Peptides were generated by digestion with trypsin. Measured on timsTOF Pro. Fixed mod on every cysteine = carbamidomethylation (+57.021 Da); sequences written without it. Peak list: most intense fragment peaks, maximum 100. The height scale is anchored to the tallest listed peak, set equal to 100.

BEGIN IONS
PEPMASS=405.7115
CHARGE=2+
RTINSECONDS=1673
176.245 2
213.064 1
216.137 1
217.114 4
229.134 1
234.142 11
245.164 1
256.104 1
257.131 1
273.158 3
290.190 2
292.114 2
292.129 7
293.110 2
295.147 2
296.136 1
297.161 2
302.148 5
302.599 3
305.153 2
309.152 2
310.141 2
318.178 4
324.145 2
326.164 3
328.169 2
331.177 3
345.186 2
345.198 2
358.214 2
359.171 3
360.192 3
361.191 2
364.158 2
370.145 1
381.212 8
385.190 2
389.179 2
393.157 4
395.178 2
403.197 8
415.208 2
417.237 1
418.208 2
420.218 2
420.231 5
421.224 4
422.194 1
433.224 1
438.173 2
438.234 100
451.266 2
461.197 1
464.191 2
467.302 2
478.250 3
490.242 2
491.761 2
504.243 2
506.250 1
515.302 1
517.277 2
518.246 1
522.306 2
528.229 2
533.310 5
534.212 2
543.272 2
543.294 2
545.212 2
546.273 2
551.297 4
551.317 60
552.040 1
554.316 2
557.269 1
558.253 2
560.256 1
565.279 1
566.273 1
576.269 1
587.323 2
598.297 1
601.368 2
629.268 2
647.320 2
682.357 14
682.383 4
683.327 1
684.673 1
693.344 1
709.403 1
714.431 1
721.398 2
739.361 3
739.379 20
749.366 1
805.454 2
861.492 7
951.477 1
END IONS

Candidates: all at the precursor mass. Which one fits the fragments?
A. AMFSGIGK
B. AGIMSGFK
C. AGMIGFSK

It's C: AGMIGFSK. The number of matched b and y ions is 1 for A, 3 for B and 6 for C.

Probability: 99%
Peak assignments: y4 = 438.234; y5 = 551.317; y7 = 739.379; y6 = 682.357; y2 = 234.142; y3 = 381.212; internal GFS = 292.129; y5-18 = 533.310; internal IGF = 318.178; internal GMIG = 359.171; y7-18^2+ = 361.191